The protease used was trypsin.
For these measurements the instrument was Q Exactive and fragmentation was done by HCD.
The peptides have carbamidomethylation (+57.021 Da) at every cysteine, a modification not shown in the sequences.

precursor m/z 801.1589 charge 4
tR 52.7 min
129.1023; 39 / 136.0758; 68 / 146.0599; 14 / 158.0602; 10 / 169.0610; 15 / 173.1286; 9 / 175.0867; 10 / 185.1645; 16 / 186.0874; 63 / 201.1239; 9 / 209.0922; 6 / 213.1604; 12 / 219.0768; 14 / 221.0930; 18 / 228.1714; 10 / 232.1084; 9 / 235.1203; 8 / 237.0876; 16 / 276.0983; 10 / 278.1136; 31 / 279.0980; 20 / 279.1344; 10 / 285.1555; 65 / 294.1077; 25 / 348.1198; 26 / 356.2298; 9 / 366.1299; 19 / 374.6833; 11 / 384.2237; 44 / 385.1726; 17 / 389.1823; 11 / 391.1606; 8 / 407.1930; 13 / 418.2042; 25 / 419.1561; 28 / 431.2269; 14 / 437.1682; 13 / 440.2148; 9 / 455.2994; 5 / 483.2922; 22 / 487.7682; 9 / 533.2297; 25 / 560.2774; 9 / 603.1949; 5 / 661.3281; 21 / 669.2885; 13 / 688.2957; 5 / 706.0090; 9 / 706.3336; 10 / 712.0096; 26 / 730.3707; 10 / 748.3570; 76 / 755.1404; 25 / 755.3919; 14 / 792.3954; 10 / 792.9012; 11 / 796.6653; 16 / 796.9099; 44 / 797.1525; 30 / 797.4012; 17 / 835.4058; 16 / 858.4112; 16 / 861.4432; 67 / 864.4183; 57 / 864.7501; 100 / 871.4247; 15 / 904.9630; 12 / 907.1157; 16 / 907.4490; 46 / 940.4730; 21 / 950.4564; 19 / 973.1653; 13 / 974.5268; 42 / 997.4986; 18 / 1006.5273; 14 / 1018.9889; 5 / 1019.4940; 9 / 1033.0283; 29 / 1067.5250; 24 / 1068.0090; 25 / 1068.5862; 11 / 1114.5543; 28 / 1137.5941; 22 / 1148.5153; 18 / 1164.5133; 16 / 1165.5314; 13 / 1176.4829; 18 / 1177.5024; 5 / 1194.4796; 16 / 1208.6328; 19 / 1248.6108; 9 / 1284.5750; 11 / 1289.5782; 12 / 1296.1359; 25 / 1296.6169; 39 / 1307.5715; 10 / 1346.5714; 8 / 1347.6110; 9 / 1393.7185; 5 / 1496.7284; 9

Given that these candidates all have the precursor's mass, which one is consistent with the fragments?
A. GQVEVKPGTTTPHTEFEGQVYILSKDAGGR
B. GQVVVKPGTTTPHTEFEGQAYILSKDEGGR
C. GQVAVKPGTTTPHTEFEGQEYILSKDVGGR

Option B, GQVVVKPGTTTPHTEFEGQAYILSKDEGGR.

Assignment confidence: firm, 99%
Peak annotations:
864.7501 y24³⁺ isotope
748.3570 y7
136.0758 imm. Y
861.4432 y8
285.1555 b3
186.0874 b2
864.4183 y24³⁺
907.4490 y25³⁺ isotope
796.9099 prec-NH3⁴⁺
384.2237 b4
974.5268 y9
1033.0283 b20²⁺
1114.5543 b21²⁺
712.0096 y19³⁺
418.2042 y4
533.2297 y5
1296.1359 y24²⁺
1067.5250 y19²⁺
483.2922 b5
1137.5941 y10
661.3281 y6
950.4564 y17²⁺
1208.6328 y11
997.4986 b19²⁺
907.1157 y25³⁺
835.4058 y15²⁺
796.6653 prec-H2O⁴⁺
169.0610 b2-NH3
431.2269 y8²⁺
973.1653 y27³⁺
904.9630 b17²⁺
374.6833 y7²⁺
228.1714 int. VK
1019.4940 y18²⁺ isotope
356.2298 a4
201.1239 int. LS
173.1286 int. LS-CO
487.7682 y9²⁺
235.1203 int. PH
1018.9889 y18²⁺
455.2994 a5
1393.7185 y13